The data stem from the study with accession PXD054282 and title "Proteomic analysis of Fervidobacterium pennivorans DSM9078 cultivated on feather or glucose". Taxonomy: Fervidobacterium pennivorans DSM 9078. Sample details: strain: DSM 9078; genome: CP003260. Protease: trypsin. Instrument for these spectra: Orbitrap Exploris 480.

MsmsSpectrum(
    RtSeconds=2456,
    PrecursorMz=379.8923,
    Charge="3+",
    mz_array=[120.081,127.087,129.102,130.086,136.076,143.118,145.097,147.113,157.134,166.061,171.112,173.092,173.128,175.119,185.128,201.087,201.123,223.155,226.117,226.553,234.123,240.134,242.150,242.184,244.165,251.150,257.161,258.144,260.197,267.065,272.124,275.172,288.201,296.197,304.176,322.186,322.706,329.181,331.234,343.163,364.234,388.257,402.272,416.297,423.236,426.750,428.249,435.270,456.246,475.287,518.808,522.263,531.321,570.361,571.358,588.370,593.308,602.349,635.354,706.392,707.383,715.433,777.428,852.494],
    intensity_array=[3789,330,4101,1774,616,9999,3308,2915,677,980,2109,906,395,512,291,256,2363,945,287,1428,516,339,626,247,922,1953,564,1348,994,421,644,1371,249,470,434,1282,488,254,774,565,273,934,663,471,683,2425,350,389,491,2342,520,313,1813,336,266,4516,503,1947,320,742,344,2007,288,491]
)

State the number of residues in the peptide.
11 residues.

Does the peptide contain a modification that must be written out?
Negative.

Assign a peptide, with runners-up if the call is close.
TAIHIAEAALK, probability 0.99

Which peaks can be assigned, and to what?
147.113: y1, 260.197: y2, 331.234: y3, 402.272: y4, 531.321: y5, 602.349: y6, 715.433: y7, 852.494: y8, 426.750: y8^2+, 518.808: y10^2+, 173.092: b2, 423.236: b4, 304.176: b6^2+, 129.102: y1-H2O, 130.086: y1-NH3, 242.184: y2-H2O, 145.097: a2, 272.124: internal AEA, 322.186: internal AIH, 343.163: internal AEAA, 364.234: internal IHI, 435.270: internal AIHI